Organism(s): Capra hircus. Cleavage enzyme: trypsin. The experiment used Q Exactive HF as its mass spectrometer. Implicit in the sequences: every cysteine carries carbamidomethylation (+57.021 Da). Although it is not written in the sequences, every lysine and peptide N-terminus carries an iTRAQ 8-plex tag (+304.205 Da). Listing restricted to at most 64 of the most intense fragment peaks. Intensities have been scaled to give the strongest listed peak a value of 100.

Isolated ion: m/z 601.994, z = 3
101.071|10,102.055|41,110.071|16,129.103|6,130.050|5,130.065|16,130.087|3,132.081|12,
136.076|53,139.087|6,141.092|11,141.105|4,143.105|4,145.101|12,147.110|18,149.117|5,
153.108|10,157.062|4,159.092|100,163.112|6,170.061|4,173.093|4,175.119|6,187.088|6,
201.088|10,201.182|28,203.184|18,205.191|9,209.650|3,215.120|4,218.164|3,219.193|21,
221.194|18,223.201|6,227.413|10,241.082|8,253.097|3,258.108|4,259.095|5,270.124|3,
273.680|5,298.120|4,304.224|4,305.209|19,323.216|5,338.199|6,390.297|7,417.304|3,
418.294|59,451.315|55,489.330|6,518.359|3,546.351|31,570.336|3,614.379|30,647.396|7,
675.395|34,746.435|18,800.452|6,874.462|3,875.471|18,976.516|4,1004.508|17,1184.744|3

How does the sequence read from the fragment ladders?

A precursor at m/z 601.994 with charge 3+ means a neutral mass of 1802.960 Da.

With water plus a proton (19.018) as the starting point, the y ladder from the C-terminus reads:
y1 451.315: +432.297 = K(+304.21)
y2 614.379: +163.064 = Y
y3 800.452: +186.073 = W
Interval from the last y ion to the full peptide (MH+): 1003.52 = an unread stretch

b ions in order from the N-terminus, measured from a proton (1.007):
b1 418.294: +417.287 = L/I with the terminal +304.21
b2 546.351: +128.057 = Q
b3 675.395: +129.044 = E
b4 746.435: +71.040 = A
b5 875.471: +129.036 = E
b6 1004.508: +129.037 = E
(MH+ - H2O) less the final b ion: 781.45 = an unread stretch

The matched peptide reads LQEAEEWYK and has a calculated mass of 1802.966 Da. The mass differences alone cannot distinguish L from I.

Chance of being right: 99%
Assigned peaks: 101.07 = imm Q; 102.06 = imm E; 136.08 = imm Y; 159.09 = imm W; 173.09 = EA-CO internal; 201.09 = EA internal; 258.11 = QE internal; 305.21 = intact tag; 390.30 = a1; 418.29 = b1; 451.32 = y1; 518.36 = a2; 546.35 = b2; 614.38 = y2; 647.40 = a3; 675.40 = b3; 746.44 = b4; 800.45 = y3; 875.47 = b5; 976.52 = a6; 1004.51 = b6